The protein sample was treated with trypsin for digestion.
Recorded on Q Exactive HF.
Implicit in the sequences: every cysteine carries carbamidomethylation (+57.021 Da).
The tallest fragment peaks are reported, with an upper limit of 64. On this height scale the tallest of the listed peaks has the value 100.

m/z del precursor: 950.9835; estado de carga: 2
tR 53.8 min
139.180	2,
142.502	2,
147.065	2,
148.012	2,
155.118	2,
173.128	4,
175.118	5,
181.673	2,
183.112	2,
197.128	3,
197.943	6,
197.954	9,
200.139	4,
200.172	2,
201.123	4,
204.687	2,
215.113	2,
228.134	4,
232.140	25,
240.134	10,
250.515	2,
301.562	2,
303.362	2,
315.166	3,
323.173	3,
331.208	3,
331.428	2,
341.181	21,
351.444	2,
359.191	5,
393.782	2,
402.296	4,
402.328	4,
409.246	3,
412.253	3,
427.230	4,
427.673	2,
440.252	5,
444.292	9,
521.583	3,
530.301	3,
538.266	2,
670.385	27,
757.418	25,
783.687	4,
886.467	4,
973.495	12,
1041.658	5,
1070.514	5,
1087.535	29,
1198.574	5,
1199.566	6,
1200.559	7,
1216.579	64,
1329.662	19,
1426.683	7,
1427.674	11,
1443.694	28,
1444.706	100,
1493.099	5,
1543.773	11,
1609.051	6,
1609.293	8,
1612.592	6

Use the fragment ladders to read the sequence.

Precursor neutral mass is 1899.952 Da (m/z 950.9835, charge state 2+).

With water plus a proton (19.018) as the starting point, the y ladder from the C-terminus reads:
y1 175.118: +156.100 = R
y2 232.140: +57.022 = G
y3 331.208: +99.068 = V
y4 444.292: +113.084 = L/I
y6 670.385: +226.093 = a gap (could be E + P, in either order)
y7 757.418: +87.033 = S
y8 886.467: +129.049 = E
y9 973.495: +87.028 = S
y10 1087.535: +114.040 = N
y11 1216.579: +129.044 = E
y12 1329.662: +113.083 = L/I
y13 1443.694: +114.032 = N
Intact peptide (MH+) less the final y ion: 457.27 = residues not identified by this step

The steps fix <457.27>NLENSES<226.093>LVGR, where a mass stands for residues that they leave open. L stands for leucine or isoleucine, which have the same mass.

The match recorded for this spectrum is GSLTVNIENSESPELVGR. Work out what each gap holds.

- GSLTV: calculated 457.254, observed 457.27
- PE: calculated 226.095, observed 226.093
Calculated mass 1899.954 Da; observed 1899.952 Da.

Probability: 0.99
Assignments: 173.128 -> int. SL-CO, 175.118 -> y1, 183.112 -> int. SL-H2O, 200.139 -> int. NI-CO, 201.123 -> int. SL, 215.113 -> y2-NH3, 228.134 -> int. NI, 232.140 -> y2, 240.134 -> b3-H2O, 315.166 -> int. TVN, 331.208 -> y3, 341.181 -> b4-H2O, 359.191 -> b4, 440.252 -> b5-H2O, 444.292 -> y4, 670.385 -> y6, 757.418 -> y7, 886.467 -> y8, 973.495 -> y9, 1070.514 -> y10-NH3, 1087.535 -> y10, 1198.574 -> y11-H2O, 1216.579 -> y11, 1329.662 -> y12, 1426.683 -> y13-NH3, 1427.674 -> y13-NH3 isotope, 1443.694 -> y13